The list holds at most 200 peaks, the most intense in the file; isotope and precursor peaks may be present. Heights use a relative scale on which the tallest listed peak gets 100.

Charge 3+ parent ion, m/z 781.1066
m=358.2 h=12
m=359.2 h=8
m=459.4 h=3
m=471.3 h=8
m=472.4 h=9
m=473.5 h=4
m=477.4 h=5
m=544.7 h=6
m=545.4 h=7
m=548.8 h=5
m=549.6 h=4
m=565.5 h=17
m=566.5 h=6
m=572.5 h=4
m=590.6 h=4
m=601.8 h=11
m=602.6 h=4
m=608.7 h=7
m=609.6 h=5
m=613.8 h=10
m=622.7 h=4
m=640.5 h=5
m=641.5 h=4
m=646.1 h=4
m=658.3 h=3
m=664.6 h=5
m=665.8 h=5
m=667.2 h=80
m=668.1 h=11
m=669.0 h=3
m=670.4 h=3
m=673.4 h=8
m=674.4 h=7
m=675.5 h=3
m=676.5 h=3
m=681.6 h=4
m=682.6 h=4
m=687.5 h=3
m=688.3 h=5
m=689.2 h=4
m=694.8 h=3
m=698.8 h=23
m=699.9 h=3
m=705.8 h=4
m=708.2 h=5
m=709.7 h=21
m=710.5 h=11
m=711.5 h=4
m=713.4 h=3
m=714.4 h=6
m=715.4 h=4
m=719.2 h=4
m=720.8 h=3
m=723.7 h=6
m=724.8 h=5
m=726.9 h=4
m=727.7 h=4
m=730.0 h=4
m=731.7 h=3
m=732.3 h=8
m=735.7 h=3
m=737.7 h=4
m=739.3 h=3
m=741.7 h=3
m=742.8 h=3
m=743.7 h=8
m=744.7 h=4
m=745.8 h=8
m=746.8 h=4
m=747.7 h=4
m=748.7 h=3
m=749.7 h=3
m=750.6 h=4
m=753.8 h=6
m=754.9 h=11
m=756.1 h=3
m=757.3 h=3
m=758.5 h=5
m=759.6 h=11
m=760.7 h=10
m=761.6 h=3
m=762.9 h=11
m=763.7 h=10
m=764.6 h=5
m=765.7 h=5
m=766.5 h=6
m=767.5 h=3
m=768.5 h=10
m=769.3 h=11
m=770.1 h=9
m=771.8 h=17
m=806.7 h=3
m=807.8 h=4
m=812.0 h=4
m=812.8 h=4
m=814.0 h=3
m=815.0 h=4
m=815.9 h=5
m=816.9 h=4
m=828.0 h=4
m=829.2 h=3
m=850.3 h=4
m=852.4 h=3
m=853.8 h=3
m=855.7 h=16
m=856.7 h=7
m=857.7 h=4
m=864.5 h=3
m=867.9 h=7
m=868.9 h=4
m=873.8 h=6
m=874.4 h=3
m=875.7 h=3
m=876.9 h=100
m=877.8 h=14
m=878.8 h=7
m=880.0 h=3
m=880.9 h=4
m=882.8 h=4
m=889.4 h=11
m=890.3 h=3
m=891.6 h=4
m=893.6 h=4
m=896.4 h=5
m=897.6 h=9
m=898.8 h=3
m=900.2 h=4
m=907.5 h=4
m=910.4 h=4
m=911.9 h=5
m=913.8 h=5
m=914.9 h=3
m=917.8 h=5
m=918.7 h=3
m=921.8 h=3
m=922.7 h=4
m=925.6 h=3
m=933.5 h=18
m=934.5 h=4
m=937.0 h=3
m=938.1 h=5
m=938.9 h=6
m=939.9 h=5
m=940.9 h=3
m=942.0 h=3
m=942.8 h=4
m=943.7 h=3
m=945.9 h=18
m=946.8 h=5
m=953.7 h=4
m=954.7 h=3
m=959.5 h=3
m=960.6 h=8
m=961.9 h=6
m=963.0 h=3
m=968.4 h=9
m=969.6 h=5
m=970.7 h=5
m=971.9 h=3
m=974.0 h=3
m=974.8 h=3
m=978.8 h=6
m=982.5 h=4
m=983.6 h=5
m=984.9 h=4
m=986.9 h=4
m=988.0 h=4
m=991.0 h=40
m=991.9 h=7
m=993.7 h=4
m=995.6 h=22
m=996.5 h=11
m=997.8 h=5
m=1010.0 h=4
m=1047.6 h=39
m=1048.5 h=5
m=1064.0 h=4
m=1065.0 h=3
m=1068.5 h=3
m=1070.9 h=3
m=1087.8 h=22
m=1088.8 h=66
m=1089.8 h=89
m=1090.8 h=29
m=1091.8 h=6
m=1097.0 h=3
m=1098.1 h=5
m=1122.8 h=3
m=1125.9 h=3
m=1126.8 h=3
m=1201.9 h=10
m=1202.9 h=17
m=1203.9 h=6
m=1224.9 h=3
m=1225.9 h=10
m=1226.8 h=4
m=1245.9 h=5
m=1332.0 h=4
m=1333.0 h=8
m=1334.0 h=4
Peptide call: FTIDIPSDIKDIKPGQDVLVK, 0.99
PTMs: none
Precursor mass error: +1.7 ppm
Intensity explained: 18%
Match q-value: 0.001
Protein match: Aconitate hydratase (SELMODRAFT_133937, D8T7Z2)
Position in protein: 848-868
Species: Selaginella moellendorffii
Order not fixed by the main ion series: F1-T2, D4-I5, S7-D8, I9-K13, G15-K21
Ion assignments:
687.5 b6
698.8 y19^3
743.7 b13^2
758.5 y7
855.7 y8
856.7 y8+i
876.9 y16^2
889.4 b8
890.3 b8+i
933.5 y17^2 or b17-18^2
991.0 y18^2
1047.6 y19^2

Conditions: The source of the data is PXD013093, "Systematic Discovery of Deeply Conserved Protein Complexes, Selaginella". Taxon: Selaginella moellendorffii. Sample details: run type: fraction series; material: green tissue; extract: native protein extract, size exclusion chromatography; fraction: SEC fraction 26. Protein digestion was performed with trypsin. Data were collected on Orbitrap Fusion Lumos. The fragment scans are low resolution (about ±0.5 m/z).